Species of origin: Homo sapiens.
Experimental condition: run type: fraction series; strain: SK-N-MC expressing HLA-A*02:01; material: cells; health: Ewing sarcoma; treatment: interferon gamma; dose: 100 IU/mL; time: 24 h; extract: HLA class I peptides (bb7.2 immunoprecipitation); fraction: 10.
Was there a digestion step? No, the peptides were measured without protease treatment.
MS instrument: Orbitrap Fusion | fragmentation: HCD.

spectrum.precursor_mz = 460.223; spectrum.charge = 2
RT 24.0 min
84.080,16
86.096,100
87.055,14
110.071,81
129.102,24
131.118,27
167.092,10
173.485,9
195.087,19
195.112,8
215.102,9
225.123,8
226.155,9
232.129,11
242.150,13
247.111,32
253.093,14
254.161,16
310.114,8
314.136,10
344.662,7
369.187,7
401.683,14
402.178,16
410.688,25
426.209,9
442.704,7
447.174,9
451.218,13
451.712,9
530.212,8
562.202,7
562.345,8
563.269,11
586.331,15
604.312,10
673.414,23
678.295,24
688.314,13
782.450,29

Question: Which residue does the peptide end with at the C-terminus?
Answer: Valine, i.e. V.

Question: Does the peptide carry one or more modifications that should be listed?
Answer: No, none.

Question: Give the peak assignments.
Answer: 232.129 is y2 +NV, 369.187 is y3 +H, 426.209 is y4 +G, 563.269 is y5 +H, 678.295 is y6 +D, 242.150 is b2 +LQ, 688.314 is b6, 344.662 is b6++, 401.683 is b7++ +N, 215.102 is y2-NH3, 225.123 is b2-NH3, 451.218 is precursor-H2O++, 451.712 is precursor-NH3++, 167.092 is int(HG-CO), 195.087 is int(HG), 253.093 is int(DH), 310.114 is int(DHG), 447.174 is int(DHGH), 86.096 is imm L/I, 87.055 is imm N, 110.071 is imm H

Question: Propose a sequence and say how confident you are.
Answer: LQDHGHNV (confident, 99%)

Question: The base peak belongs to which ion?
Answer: That peak, m/z 86.096, is imm L/I: the immonium ion of leucine or isoleucine.